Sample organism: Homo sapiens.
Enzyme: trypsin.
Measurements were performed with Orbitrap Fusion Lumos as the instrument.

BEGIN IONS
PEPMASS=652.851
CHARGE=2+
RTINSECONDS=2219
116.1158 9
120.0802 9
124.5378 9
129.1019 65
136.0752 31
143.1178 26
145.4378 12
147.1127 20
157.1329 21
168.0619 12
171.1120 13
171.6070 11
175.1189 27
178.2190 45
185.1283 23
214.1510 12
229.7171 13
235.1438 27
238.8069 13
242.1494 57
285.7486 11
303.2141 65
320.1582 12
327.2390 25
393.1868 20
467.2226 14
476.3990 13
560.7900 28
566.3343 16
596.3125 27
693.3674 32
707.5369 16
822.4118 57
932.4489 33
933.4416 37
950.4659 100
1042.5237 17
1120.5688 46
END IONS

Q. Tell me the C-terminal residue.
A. The residue is arginine (R).

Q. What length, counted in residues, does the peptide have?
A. The peptide is 11 residues long.

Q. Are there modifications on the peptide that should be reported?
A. None.

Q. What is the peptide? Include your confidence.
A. LAGIQEFQDKR (confidence 99%)

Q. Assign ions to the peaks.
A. {"F immonium": 120.0802, "GI-CO internal": 143.1178, "a2": 157.1329, "GI internal": 171.1120, "y1": 175.1189, "b2": 185.1283, "b3": 242.1494, "y2": 303.2141, "y7-NH3++": 467.2226, "y9++": 560.7900, "y10++": 596.3125, "y5": 693.3674, "y6": 822.4118, "y7-H2O": 932.4489, "y7-NH3": 933.4416, "y7": 950.4659, "y9": 1120.5688}

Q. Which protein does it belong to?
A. Synaptojanin-1 (SYNJ1, O43426), residues 568 to 578.